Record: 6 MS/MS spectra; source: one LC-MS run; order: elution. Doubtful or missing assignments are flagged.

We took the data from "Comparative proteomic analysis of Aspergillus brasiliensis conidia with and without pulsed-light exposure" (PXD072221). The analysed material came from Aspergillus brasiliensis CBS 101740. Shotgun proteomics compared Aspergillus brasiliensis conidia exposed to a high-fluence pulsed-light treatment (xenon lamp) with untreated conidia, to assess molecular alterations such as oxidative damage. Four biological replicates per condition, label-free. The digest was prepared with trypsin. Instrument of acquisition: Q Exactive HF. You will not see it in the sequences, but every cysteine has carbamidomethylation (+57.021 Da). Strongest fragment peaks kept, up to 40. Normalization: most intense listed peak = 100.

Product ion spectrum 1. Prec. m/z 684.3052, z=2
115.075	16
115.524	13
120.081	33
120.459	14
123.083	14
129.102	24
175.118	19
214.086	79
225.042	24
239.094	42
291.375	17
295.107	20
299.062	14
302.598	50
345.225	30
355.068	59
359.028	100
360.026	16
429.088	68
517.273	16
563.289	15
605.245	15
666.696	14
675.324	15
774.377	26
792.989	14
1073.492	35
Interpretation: FM[Oxidation]NNAEQGDGIR (90%)
Modified residues: oxidation on M2 | Precursor mass error: +1.7 ppm | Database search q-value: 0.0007 | Protein's organism: Aspergillus brasiliensis | Neutral mass: 1366.596 Da | Order not fixed by the main ion series: F1-M2, N3-A5, E6-Q7, G8-D9, G10-I11
Labelled peaks: immonium F (120.081); y1 (175.118); b2 (295.107); y3 (345.225); y5 (517.273); y7 (774.377); y10 (1073.492)

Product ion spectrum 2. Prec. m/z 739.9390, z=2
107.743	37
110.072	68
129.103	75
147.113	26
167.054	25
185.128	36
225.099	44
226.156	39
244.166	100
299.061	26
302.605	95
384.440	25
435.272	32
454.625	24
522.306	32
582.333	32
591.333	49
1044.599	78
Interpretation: AIIHSGSLQSLKPK (90%)
Modified residues: none | Precursor mass error: +1.2 ppm | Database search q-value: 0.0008 | Protein's organism: Aspergillus brasiliensis | Neutral mass: 1477.863 Da | Order not fixed by the main ion series: A1-I2, G6-K12
Labelled peaks: immonium H (110.072); y1-18 (129.103); y1 (147.113); b2 (185.128); HS internal (225.099); y2-18 (226.156); y2 (244.166); b4 (435.272); b5 (522.306); y11-18^2 (582.333); y11^2 (591.333); y10 (1044.599)

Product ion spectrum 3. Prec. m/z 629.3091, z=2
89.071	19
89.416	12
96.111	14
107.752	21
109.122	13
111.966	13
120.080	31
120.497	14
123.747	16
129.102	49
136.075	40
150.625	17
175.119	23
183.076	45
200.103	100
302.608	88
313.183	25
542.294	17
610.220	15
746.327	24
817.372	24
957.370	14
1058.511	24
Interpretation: AQIQAAYDSYK (90%)
Modified residues: none | Precursor mass error: -0.1 ppm | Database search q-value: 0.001 | Protein's organism: Aspergillus brasiliensis | Neutral mass: 1256.604 Da | Order not fixed by the main ion series: A1-Q2, A6-K11
Labelled peaks: y1-18 (129.102); immonium Y (136.075); b2-17 (183.076); b2 (200.103); b3 (313.183); y6 (746.327); y7 (817.372); y9 (1058.511)

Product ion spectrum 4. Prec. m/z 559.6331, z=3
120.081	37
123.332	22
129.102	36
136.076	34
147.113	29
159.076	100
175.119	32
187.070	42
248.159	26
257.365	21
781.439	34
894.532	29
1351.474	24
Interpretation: DATSSLAHLATFTITK (90%)
Modified residues: none | Precursor mass error: -0.4 ppm | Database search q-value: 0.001 | Protein's organism: Aspergillus brasiliensis | Neutral mass: 1675.877 Da | Order not fixed by the main ion series: D1-A2, T3-H8, A10-I14
Labelled peaks: immonium F (120.081); y1-18 (129.102); y1 (147.113); a2 (159.076); b2 (187.070); y2 (248.159); y7 (781.439); y8 (894.532)

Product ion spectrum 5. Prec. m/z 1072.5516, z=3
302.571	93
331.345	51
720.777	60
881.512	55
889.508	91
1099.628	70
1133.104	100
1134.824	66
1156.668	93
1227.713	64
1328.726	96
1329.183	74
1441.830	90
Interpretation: SELTEYEVSLVEEHELTAGPLSLLQTATR (60%) / anything else (40%)
Neutral mass: 3214.633 Da
Labelled peaks: y8 (889.508); y10 (1099.628); y21^2 (1133.104); y11 (1156.668); y12 (1227.713); y14 (1441.830)

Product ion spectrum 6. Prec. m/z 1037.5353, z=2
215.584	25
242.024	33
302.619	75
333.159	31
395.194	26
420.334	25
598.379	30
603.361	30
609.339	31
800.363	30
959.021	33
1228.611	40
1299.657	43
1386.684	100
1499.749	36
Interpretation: NAFELLSAYDELVTLGYR (90%)
Modified residues: none | Precursor mass error: +6.8 ppm | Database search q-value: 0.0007 | Protein's organism: Aspergillus brasiliensis | Neutral mass: 2073.056 Da | Order not fixed by the main ion series: N1-F3, E4-L5, Y9-V13, T14-R18
Labelled peaks: b3 (333.159); y5 (609.339); y10 (1228.611); y11 (1299.657); y12 (1386.684); y13 (1499.749)